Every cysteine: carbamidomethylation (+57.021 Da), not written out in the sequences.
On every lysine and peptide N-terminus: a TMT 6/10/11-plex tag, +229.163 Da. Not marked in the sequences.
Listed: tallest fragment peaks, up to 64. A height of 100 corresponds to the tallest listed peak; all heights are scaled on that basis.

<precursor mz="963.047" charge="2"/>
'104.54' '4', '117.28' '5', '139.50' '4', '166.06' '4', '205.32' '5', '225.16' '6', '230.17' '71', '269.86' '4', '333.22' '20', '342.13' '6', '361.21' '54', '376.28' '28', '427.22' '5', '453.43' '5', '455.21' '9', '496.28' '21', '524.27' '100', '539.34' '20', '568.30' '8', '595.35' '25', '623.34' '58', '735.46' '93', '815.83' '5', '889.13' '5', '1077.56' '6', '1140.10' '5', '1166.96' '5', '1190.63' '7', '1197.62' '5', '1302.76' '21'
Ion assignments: b2 = 524.27, y4 = 735.46, cleaved tag = 230.17, b3 = 623.34, b1 = 361.21, y1 = 376.28, a3 = 595.35, a2 = 496.28, y9 = 1302.76, y2 = 539.34, a1 = 333.22, int PEDL = 455.21, int PEDLL = 568.30, b8 = 1190.63, b7 = 1077.56, int PED = 342.13
Best hit: MYVPEDLLPVYK
Chance of being right: 0.99
Alternatives: n/a
Modified residues: only the fixed ones
Bond coverage: 7 of 11
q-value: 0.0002
Observed mass: 1924.079 Da

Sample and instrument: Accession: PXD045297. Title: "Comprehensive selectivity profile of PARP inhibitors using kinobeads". Taxon: Homo sapiens. Digested with trypsin.